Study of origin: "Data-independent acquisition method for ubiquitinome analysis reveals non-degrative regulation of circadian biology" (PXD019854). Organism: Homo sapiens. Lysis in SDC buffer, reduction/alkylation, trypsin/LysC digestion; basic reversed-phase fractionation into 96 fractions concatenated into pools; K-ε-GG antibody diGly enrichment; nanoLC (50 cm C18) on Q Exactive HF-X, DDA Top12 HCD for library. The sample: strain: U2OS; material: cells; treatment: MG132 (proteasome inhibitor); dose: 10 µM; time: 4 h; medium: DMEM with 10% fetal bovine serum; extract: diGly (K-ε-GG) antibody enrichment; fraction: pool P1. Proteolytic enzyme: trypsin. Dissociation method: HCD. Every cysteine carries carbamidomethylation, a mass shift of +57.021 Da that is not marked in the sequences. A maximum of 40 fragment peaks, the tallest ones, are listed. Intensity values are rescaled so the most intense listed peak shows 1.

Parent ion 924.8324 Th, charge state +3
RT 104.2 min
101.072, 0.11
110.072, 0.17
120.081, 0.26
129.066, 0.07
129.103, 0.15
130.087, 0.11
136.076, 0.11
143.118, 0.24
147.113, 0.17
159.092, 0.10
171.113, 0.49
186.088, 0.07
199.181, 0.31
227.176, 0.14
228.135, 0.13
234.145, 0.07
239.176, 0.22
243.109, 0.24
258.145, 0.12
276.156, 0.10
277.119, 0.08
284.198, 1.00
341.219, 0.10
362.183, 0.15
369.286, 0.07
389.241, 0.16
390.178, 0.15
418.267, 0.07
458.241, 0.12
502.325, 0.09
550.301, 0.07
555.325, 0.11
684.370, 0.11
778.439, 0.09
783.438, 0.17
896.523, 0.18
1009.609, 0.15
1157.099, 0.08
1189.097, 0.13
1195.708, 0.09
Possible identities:
- GLLIGQTEVDIM[Oxidation]SHATQAIFEILEK (90%)
Calculated mass: 2771.4415 Da
Error: +12.2 ppm
Cleavages seen: 7 of 24
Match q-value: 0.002
Species: Homo sapiens
Observed mass: 2771.475 Da
Peptide ends: one end was not made by the enzyme
Residues the ladder does not order: G1-L2, I4-I19, F20-E21
Assignments:
Q immonium: 101.072
H immonium: 110.072
F immonium: 120.081
y1-H2O: 129.103
y1-NH3: 130.087
a2: 143.118
y1: 147.113
b2: 171.113
internal GQ: 186.088
internal LL-CO: 199.181
internal LL: 227.176
y2-H2O: 258.145
y2: 276.156
internal FE: 277.119
b3: 284.198
y3: 389.241
y4: 502.325
y6: 778.439